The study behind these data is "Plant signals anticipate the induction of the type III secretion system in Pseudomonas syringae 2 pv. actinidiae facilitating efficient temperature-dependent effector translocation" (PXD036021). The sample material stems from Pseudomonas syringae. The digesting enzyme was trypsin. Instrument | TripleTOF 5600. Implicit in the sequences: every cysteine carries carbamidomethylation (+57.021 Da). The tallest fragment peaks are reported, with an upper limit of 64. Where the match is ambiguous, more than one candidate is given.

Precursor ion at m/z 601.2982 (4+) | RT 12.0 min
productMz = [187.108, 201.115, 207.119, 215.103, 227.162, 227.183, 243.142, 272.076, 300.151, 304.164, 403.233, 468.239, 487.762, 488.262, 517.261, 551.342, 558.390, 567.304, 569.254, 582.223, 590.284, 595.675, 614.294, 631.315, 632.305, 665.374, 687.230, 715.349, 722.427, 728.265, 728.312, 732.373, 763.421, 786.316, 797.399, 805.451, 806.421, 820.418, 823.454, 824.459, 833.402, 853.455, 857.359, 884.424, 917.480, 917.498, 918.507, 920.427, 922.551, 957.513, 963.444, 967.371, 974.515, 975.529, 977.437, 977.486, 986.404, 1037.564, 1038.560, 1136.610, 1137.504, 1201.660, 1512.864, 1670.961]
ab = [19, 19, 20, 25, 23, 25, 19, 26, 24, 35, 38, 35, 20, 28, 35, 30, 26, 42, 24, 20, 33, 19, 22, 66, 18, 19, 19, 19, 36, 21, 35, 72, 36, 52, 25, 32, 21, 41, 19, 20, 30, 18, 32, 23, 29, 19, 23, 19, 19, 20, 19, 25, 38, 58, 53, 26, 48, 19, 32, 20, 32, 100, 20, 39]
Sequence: IPLVQNGTVDVECGSTTNNVER
Estimated probability: 0.99
Modified residues: only the fixed ones | Chemical formula: C98H164N30O38S | Monoisotopic mass: 2401.1544 Da | Share of listed intensity explained: 27% | Backbone bonds with an ion: 12 of 21 | Measured neutral mass: 2401.164 Da | Residues whose order the peaks leave open: I1-G7, C13-G14, E21-R22
Matched peaks:
y2 304.164
y3 403.233
y10 2+ 569.254
y5-NH3 614.294
y5 631.315
y6-NH3 715.349
b7 722.427
y6 732.373
b8-H2O 805.451
b8 823.454
b8 13C 824.459
y7 833.402
y8 920.427
b9 922.551
b10 1037.564
b11 1136.610
y10 1137.504